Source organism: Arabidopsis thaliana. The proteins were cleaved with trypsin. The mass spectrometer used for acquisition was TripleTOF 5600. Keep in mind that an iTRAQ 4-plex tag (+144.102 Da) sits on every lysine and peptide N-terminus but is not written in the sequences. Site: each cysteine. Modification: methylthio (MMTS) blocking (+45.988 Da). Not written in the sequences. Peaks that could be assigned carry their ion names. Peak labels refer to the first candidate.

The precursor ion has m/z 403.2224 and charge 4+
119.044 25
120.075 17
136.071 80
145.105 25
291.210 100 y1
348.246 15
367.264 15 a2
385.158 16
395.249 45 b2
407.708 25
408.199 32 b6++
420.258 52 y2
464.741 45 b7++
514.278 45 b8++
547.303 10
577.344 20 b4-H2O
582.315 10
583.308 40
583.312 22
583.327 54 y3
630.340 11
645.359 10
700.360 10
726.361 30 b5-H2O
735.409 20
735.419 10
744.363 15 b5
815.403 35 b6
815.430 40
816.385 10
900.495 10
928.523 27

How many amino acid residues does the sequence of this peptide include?
Residue count: 11.

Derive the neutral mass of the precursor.
(m/z − 1.00728) × 4 = 1608.860 Da.

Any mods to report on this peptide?
No.

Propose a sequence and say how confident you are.
IHVTCALVYEK 0.99

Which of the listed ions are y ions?
y1, y2 and y3.

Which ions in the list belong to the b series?
b2, b5, b6, b7 and b8.

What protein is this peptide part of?
NADPH--cytochrome P450 reductase 2 (ATR2, Q9SUM3), residues 504 to 514 (not unique: other genes encoding it, 3).